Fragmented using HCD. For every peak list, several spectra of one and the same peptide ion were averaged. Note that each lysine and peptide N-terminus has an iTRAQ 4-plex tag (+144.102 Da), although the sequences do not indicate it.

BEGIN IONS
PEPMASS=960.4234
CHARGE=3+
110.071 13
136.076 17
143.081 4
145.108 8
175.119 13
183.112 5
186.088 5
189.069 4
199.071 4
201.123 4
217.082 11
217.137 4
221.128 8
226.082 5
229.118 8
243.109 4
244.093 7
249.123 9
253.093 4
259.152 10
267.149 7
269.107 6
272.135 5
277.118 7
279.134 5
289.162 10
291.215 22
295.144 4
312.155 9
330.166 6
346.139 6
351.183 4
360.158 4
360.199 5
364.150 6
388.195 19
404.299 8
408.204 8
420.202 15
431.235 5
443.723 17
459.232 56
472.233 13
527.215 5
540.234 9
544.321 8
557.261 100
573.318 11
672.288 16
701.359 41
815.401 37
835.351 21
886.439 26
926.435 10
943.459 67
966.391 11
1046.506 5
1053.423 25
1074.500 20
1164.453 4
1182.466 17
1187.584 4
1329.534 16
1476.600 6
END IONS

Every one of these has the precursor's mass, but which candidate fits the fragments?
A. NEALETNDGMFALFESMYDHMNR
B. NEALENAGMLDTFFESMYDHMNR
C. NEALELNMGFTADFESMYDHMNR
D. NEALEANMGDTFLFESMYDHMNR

The answer is B, NEALENAGMLDTFFESMYDHMNR.

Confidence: 0.99
Fragment matches: 175.119 y1, 289.162 y2, 420.202 y3, 557.261 y4, 279.134 y4++, 672.288 y5, 835.351 y6, 966.391 y7, 1053.423 y8, 527.215 y8++, 1182.466 y9, 1329.534 y10, 1476.600 y11, 259.152 b1, 388.195 b2, 459.232 b3, 701.359 b5, 815.401 b6, 886.439 b7, 943.459 b8, 1074.500 b9, 1187.584 b10, 272.135 y2-NH3, 540.234 y4-NH3, 1164.453 y9-H2O, 926.435 b8-NH3, 360.199 a2, 431.235 a3, 1046.506 a9, 186.088 NA internal, 189.069 GM internal, 199.071 DT-H2O internal, 201.123 LD-CO internal, 217.082 DT internal, 221.128 TF-CO internal, 226.082 EN-H2O internal, 229.118 LD internal, 243.109 NAG internal, 244.093 EN internal, 249.123 TF internal, 253.093 DH internal, 267.149 FF-CO internal, 269.107 HM internal, 277.118 FE internal, 295.144 FF internal, 312.155 LDT-H2O internal, 330.166 LDT internal, 346.139 DTF-H2O internal, 360.158 MLD internal, 364.150 DTF internal, 110.071 immonium H, 136.076 immonium Y, 145.108 whole tag